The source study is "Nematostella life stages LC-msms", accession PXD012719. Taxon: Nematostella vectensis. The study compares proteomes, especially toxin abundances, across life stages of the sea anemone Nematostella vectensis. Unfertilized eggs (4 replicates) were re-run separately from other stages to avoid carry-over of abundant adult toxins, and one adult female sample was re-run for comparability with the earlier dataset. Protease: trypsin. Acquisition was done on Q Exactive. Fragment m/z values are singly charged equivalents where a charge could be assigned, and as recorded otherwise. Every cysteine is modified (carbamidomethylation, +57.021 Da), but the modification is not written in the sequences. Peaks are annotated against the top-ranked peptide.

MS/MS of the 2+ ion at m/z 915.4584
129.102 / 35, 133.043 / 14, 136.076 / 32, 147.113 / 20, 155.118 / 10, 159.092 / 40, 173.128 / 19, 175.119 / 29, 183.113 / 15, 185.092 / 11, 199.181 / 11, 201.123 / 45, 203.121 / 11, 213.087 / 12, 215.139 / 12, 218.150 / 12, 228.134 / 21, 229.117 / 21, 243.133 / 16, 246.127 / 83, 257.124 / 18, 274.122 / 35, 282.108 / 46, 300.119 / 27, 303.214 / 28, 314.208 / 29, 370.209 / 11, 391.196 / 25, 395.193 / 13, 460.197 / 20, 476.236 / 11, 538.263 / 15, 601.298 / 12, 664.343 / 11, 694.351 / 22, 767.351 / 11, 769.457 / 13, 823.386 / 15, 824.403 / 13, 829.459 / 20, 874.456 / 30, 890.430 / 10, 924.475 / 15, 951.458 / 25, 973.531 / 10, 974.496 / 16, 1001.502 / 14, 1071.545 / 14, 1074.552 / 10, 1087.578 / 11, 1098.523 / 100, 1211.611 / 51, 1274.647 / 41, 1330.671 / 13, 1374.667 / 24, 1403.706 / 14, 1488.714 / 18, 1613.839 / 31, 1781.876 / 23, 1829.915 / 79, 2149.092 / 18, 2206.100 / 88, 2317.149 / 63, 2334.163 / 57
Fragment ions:
| m/z | ion |
|---|---|
| 136.076 | imm(Y) |
| 175.119 | y1 |
| 201.123 | a2 |
| 229.117 | b2 |
| 314.208 | a3 |
| 391.196 | y3 |
| 476.236 | y8^2 |
| 538.263 | y4 |
| 601.298 | b5-H2O |
| 694.351 | y6 |
| 823.386 | y7 |
| 951.458 | y8 |
| 1098.523 | y9 |
| 1211.611 | y10 |
| 1274.647 | b11-H2O |
| 1374.667 | y11 |
| 1488.714 | y12 |
| 1829.915 | parent |
Interpretation: EVLNYIFQEGVFSER
ID confidence: very strong
Competing matches: none close
Modified residues: none
Formula: C84H124N20O26
Calculated monoisotopic mass: 1828.8996 Da
Mass error: +1.5 ppm
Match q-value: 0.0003
Measured neutral mass: 1828.902 Da